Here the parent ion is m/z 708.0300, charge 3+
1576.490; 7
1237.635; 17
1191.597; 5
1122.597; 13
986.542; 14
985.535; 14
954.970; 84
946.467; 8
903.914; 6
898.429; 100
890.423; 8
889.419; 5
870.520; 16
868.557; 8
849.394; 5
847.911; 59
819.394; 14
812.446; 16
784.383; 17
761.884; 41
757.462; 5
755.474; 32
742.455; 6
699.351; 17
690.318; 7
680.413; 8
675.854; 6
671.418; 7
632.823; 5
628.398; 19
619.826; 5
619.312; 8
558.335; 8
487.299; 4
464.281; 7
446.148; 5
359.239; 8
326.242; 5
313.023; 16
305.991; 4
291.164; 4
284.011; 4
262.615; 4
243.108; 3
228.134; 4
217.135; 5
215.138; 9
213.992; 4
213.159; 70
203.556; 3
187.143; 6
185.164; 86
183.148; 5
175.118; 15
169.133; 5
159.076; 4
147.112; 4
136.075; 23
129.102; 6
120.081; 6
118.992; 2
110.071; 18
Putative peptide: IVITGDGDIDHDQALAQAIR picked at isotope +1 (90%)
Modifications: none | Elemental formula: C90H149N27O32 | Calculated mass: 2120.0862 Da | Matched intensity: 70% | Cleavages seen: 16 of 19 | Organism: Homo sapiens | Precursor neutral mass: 2121.068 Da (M+1 peak) | Order taken from the database: I1-V2, G7-D8, A18-I19
Fragment annotation:
175.118,y1+
359.239,y3+
487.299,y4+
558.335,y5+
671.418,y6+
742.455,y7+
870.520,y8+
985.535,y9+
1122.597,y10+
1237.635,y11+
619.312,y11++
675.854,y12++
761.884,y14++
819.394,y15++
847.911,y16++
898.429,y17++
954.970,y18++
213.159,b2+
326.242,b3+
690.318,b13++
889.419,y17-H2O++
946.467,y18-NH3++
185.164,a2+
159.076,internal TG
187.143,internal IT-CO
215.138,internal IT
110.071,imm. H
986.542,y9+ isotope

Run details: The analysed material came from Homo sapiens. enzyme=trypsin. How were the ions fragmented? By HCD.